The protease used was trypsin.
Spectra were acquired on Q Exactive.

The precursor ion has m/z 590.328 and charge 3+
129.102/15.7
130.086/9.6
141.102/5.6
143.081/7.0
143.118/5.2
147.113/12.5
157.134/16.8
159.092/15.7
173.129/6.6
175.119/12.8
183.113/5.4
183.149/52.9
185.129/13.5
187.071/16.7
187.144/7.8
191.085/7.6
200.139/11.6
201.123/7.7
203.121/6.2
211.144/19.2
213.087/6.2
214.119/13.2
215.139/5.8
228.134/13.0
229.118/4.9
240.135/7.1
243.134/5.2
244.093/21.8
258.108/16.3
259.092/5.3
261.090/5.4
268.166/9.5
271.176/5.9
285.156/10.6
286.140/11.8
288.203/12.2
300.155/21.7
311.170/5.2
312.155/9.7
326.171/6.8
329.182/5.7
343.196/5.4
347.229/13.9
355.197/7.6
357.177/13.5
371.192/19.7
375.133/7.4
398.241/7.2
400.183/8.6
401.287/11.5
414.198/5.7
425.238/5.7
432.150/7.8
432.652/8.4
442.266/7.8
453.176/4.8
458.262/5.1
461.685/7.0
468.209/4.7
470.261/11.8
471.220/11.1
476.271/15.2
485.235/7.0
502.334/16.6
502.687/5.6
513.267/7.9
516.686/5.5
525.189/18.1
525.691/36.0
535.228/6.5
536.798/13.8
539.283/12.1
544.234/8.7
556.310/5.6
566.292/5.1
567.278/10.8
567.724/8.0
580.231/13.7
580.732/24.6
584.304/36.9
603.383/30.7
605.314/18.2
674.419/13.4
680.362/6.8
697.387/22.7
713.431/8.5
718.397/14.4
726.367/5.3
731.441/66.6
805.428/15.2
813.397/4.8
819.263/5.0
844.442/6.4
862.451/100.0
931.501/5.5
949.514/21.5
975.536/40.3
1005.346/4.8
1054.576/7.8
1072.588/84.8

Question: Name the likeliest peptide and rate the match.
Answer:
#1 IADAVNIPLGSLEESLK, high

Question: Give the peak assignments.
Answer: 129.102: y1-H2O, 130.086: y1-NH3, 147.113: y1, 157.134: a2, 185.129: b2, 258.108: int ADA, 268.166: int PLG, 285.156: int AVN, 286.140: int DAV, 300.155: b3, 343.196: a4, 347.229: y3, 355.197: int PLGS, 357.177: int ADAV, 371.192: b4, 398.241: int AVNI, 400.183: int DAVN, 442.266: a5, 458.262: y4-H2O, 470.261: b5, 476.271: y4, 536.798: y10++, 556.310: a6, 566.292: b6-H2O, 567.278: b6-NH3, 584.304: b6, 605.314: y5, 680.362: b7-NH3, 697.387: b7, 718.397: y6, 805.428: y7, 844.442: y8-H2O, 862.451: y8, 975.536: y9, 1054.576: y10-H2O, 1072.588: y10

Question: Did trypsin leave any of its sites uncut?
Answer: Zero missed sites.

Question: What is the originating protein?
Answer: Si:ch211-161h7.8 (si:ch211-161h7.8, A0A8P4GRX8), residues 100 to 116; the same sequence is also encoded elsewhere (other genes: 1).